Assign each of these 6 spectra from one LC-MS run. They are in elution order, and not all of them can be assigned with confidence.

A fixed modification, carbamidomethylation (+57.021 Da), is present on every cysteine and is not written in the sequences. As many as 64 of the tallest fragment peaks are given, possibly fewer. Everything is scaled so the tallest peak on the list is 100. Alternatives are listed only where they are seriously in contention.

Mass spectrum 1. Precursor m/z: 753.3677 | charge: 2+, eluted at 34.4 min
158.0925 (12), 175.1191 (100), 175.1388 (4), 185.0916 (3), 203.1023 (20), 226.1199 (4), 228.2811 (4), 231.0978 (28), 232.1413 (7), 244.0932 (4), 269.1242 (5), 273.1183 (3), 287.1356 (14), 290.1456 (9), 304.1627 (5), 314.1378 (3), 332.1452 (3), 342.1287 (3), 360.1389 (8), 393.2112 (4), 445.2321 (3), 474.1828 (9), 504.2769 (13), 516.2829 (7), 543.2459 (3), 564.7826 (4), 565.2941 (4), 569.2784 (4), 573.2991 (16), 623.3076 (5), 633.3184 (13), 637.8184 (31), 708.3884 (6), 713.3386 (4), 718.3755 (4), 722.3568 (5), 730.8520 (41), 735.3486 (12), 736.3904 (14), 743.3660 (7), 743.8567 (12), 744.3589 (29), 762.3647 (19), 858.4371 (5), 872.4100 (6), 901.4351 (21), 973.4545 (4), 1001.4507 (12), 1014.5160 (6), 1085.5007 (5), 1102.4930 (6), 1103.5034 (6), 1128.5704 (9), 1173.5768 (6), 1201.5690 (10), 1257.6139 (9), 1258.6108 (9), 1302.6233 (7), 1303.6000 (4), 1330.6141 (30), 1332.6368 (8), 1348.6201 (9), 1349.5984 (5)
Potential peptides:
1. TEENIREETVER via the M+1 peak | high, 99%
Protein: Enolase-phosphatase E1 (A0A8R2R8M9) | Protein positions: 2026-2037 | Measured neutral mass: 1504.721 Da (M+1 peak)
Peak assignments:
y1	175.1191
y2	304.1627
y4	504.2769
y5	633.3184
y6	762.3647
y8(2+)	516.2829
y9(2+)	573.2991
y10(2+)	637.8184
b2	231.0978
b3	360.1389
b4	474.1828
b6	743.3660
b7	872.4100
b8	1001.4507
b9	1102.4930
b10	1201.5690
b11	1330.6141
y1-NH3	158.0925
y2-NH3	287.1356
y7-NH3	901.4351
y8-NH3	1014.5160
y9-NH3	1128.5704
y9-NH3(2+)	564.7826
y10-NH3	1257.6139
b3-H2O	342.1287
b9-NH3(2+)	543.2459
a2	203.1023
a3	332.1452
a8	973.4545
a10	1173.5768
a11	1302.6233
prec-H2O(2+)	743.8567
prec-NH3(2+)	744.3589
internal EN	244.0932
b9 M+1	1103.5034
y10-NH3 M+1	1258.6108

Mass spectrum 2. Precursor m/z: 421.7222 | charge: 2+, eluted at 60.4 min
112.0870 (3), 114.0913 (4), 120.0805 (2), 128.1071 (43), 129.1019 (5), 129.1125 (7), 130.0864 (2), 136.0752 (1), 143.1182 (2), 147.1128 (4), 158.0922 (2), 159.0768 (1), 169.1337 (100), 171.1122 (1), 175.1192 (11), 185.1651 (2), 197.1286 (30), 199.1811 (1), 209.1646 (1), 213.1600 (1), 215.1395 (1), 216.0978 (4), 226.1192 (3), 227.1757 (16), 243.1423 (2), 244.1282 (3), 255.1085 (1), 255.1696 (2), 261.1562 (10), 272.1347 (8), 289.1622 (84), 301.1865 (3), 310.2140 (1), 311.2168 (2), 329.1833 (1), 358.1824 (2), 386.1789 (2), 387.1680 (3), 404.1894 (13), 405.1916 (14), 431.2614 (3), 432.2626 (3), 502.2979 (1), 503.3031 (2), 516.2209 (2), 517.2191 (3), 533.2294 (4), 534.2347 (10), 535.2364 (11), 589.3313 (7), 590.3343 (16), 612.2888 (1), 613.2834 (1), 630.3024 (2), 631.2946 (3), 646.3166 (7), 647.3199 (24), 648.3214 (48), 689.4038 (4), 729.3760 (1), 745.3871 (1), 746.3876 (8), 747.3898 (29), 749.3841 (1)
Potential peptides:
1. VPIEDNR | fairly high, 95%
Measured neutral mass: 841.430 Da | Specificity: one end was not made by the enzyme
Peak assignments:
y1	175.1192
y2	289.1622
y3	404.1894
y4	533.2294
y5	646.3166
b2	197.1286
b3	310.2140
y1-NH3	158.0922
y2-NH3	272.1347
y3-H2O	386.1789
a2	169.1337
Imm-R-NH3	112.0870
Imm-R	129.1125

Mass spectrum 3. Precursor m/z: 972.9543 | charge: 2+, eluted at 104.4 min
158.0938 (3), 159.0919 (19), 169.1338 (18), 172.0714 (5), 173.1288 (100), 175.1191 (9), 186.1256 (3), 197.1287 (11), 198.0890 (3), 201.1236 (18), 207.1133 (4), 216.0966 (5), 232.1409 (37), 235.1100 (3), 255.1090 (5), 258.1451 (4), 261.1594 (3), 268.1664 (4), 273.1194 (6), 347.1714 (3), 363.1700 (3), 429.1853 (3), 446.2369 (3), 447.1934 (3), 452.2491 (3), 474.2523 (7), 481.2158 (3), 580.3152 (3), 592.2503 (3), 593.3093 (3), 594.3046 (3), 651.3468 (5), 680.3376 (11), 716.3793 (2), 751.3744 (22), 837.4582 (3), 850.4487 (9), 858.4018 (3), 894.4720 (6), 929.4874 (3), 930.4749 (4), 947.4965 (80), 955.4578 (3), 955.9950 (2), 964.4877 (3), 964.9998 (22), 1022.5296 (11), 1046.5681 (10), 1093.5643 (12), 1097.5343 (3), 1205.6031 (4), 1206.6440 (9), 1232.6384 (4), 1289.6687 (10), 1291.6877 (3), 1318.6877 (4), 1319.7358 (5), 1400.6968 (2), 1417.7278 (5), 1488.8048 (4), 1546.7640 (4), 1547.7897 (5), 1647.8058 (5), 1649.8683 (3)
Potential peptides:
1. CHTEQGWVPVASFVDGR | high, 99%
Protein: Serine protease nudel (692672, A0A8R2C6P3) | Protein positions: 1682-1698 | Measured neutral mass: 1943.894 Da | Specificity: one end was not made by the enzyme
Peak assignments:
y1	175.1191
y2	232.1409
y3	347.1714
y4	446.2369
y5	593.3093
y6	680.3376
y7	751.3744
y8	850.4487
y9	947.4965
y9(2+)	474.2523
y10	1046.5681
y11	1232.6384
y12	1289.6687
y13	1417.7278
y14	1546.7640
y15	1647.8058
y1-NH3	158.0938
y9-H2O	929.4874
y9-NH3	930.4749
y13-NH3	1400.6968
internal VP-CO	169.1338
internal VP	197.1287
internal SF-CO	207.1133
internal SF	235.1100
internal VAS	258.1451
internal PVA	268.1664
Imm-W	159.0919

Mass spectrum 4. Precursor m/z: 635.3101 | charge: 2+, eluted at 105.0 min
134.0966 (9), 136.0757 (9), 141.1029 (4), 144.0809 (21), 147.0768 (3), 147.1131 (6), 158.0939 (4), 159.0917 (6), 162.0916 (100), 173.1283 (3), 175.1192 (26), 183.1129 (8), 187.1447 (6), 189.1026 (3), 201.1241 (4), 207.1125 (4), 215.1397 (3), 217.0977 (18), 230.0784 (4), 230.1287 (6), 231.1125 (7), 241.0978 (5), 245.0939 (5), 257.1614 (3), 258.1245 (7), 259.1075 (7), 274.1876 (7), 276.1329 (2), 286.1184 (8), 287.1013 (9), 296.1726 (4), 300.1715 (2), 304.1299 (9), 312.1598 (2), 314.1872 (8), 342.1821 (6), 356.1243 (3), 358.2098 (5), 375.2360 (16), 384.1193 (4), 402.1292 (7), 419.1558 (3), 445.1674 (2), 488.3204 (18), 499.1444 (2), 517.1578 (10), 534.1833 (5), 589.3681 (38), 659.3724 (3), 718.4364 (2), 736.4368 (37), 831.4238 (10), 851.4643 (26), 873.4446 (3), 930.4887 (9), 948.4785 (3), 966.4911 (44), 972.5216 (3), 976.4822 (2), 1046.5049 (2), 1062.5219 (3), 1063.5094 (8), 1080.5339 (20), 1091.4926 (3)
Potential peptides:
1. (+42.01)-FNDDFTLTVR | low, 50%
2. anything else | low, 50%
Measured neutral mass: 1268.606 Da
Peak assignments:
y1	175.1192
y2	274.1876
y3	375.2360
y4	488.3204
y5	589.3681
y6	736.4368
y7	851.4643
y8	966.4911
y9	1080.5339
b2	304.1299
b3	419.1558
b4	534.1833
y1-NH3	158.0939
y2-NH3	257.1614
y3-NH3	358.2098
y8-H2O	948.4785
y9-H2O	1062.5219
y9-NH3	1063.5094
b2-H2O	286.1184
b2-NH3	287.1013
b3-NH3	402.1292
b4-NH3	517.1578
a1	162.0916
a2	276.1329
internal TV-CO	173.1283
internal TV-H2O	183.1129
internal TL-CO	187.1447
internal TV	201.1241
internal TL	215.1397
internal ND	230.0784

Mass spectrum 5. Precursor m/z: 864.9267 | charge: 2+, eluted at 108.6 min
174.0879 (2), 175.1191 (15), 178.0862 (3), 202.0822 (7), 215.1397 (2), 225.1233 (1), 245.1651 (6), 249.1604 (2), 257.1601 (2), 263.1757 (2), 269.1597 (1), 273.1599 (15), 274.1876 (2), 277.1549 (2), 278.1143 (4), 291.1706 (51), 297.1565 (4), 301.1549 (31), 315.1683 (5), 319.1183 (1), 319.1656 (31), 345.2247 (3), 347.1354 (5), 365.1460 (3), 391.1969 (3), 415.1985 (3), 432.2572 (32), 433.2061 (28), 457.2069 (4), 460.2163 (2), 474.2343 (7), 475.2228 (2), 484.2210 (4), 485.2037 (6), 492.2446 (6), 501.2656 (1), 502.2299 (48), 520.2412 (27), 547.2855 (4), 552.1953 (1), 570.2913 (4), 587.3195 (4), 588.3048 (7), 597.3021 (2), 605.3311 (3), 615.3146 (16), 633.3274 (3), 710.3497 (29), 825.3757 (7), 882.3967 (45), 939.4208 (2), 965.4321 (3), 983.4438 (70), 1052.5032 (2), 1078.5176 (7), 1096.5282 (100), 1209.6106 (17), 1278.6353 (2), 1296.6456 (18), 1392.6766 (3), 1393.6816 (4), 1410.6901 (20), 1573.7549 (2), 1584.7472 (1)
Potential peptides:
1. (+42.01)-LYNSILTGDYDSAVR | fairly high, 85%
2. anything else | very low, 15%
Measured neutral mass: 1727.839 Da
Peak assignments:
y1	175.1191
y2	274.1876
y3	345.2247
y4	432.2572
y5	547.2855
y6	710.3497
y7	825.3757
y8	882.3967
y9	983.4438
y10	1096.5282
y11	1209.6106
y12	1296.6456
y13	1410.6901
y14	1573.7549
b2	319.1656
b3	433.2061
b4	520.2412
b5	633.3274
y2-NH3	257.1601
y9-H2O	965.4321
y10-H2O	1078.5176
y12-H2O	1278.6353
y13-H2O	1392.6766
b2-H2O	301.1549
b3-H2O	415.1985
b4-H2O	502.2299
b5-H2O	615.3146
a2	291.1706
a4	492.2446
a5	605.3311
internal NS-CO	174.0879
internal NS	202.0822
internal LT	215.1397
internal YN	278.1143
internal NSI-H2O	297.1565
internal NSI	315.1683
internal YNS-H2O	347.1354
internal YNS	365.1460
y13-H2O M+1	1393.6816

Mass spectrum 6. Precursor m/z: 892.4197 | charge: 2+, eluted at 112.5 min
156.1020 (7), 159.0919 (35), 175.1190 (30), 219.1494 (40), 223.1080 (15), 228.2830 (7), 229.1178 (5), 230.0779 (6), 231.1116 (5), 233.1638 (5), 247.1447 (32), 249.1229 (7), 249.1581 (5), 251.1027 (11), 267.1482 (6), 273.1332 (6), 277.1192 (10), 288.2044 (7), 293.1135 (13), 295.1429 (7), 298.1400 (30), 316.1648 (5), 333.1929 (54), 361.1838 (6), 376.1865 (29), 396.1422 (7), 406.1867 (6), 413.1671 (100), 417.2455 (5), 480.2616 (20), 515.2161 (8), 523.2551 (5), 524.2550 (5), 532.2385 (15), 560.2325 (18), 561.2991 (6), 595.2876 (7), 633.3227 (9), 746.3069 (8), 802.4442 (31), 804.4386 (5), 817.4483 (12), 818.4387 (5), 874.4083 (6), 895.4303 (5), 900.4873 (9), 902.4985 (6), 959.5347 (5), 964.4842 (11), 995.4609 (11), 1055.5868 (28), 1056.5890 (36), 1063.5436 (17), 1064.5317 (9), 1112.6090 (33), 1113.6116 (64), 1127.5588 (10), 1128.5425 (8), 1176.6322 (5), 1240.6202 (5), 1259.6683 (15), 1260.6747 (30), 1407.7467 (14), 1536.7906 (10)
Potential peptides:
1. SYYELYM(+15.99)AITDELR via the M+1 peak | fairly high, 90%
Measured neutral mass: 1782.825 Da (M+1 peak)
Peak assignments:
y1	175.1190
y2	288.2044
y3	417.2455
y5	633.3227
y7	817.4483
y8	964.4842
y9	1127.5588
y10	1240.6202
b2	251.1027
y8-CH4SO	900.4873
y9-CH4SO	1063.5436
y10-CH4SO	1176.6322
a2	223.1080

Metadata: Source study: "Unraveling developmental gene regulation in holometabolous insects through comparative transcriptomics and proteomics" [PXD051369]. The sample analysed here came from Bombyx mori. Experimental condition: material: whole animal; time: egg, freshly laid (white); stage: egg. Peptides were generated by digestion with trypsin. The fragmentation method was HCD, and the measurements were made on Orbitrap Exploris 480.